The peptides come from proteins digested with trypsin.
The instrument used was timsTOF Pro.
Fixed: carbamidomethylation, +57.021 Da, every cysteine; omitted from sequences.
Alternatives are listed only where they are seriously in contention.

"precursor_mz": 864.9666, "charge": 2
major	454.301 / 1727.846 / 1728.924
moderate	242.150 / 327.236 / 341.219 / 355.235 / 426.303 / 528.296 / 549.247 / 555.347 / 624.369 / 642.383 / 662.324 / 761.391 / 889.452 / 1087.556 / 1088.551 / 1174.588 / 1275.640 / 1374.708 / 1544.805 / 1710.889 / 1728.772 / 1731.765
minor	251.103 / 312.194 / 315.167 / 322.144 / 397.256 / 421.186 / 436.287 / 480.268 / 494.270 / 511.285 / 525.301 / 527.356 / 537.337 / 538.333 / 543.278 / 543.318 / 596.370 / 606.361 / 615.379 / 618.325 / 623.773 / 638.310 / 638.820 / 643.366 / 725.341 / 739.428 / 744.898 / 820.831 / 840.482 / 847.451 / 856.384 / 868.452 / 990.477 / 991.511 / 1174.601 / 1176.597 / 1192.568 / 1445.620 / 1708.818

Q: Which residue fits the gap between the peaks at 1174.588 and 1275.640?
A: The gap amounts to 101.052; the matching residue is threonine (T) at residue mass 101.048.

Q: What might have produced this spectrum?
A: AIGIVTSPTGAVIQDMR
Certainty: 99%

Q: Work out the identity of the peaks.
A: 242.15 [b(3)+]; 327.24 [a(4)+]; 341.22 [int VIQ]; 355.24 [b(4)+]; 421.19 [y(3)+]; 436.29 [b(5)-H2O+]; 454.30 [b(5)+]; 527.36 [a(6)+]; 537.34 [b(6)-H2O+]; 549.25 [y(4)+]; 555.35 [b(6)+]; 624.37 [b(7)-H2O+]; 638.31 [y(12)++]; 642.38 [b(7)+]; 662.32 [y(5)+]; 739.43 [b(8)+]; 761.39 [y(6)+]; 840.48 [b(9)+]; 889.45 [y(8)+]; 1087.56 [y(10)+]; 1174.59 [y(11)+]; 1275.64 [y(12)+]; 1374.71 [y(13)+]; 1544.81 [y(15)+]; 1728.92 [prec+]

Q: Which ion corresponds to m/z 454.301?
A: The ion b(5)+ gives the peak at m/z 454.301; it corresponds to the first 5 residues (AIGIV), charge 1+.

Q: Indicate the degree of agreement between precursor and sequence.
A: Calculation gives m/z 864.9693, hence an error of -3.1 ppm.

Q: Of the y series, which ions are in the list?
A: y3, y4, y5, y6, y8, y10, y11, y12, y13 and y15.